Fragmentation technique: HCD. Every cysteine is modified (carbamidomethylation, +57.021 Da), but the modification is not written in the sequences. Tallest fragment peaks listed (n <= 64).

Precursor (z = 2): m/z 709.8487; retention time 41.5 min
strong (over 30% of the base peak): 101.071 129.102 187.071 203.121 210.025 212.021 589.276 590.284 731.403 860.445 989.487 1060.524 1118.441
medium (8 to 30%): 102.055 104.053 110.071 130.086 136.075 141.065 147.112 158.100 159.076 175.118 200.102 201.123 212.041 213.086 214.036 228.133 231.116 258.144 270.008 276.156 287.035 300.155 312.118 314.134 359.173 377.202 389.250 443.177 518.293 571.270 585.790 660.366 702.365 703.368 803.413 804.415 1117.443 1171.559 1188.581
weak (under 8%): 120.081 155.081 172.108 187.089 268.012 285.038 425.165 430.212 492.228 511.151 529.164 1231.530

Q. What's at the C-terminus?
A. Arginine, symbol R.

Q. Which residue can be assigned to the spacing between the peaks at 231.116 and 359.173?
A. Spacing 128.057 -> glutamine (Q), residue mass 128.059.

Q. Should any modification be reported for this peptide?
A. No, none to report.

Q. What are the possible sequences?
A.
- MVQAEEAAAEITR | 99%

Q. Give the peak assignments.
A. imm. Q 101.071, imm. E 102.055, imm. M 104.053, y1 175.118, a2 203.121, b2 231.116, b3 359.173, y3 389.250, b4 430.212, y4 518.293, y11-H2O²⁺ 585.790, y6 660.366, y7 731.403, y8 860.445, y9 989.487, y10 1060.524, y11-NH3 1171.559, y11 1188.581

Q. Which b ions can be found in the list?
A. b2, b3 and b4.

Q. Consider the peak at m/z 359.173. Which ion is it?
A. That's b3 at m/z 359.173, in other words the first 3 residues (MVQ), charge 1+.

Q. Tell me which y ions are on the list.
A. y1, y3, y4, y6, y7, y8, y9, y10 and y11.

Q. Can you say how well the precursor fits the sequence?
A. Calculated m/z: 709.8508; error: -3.0 ppm.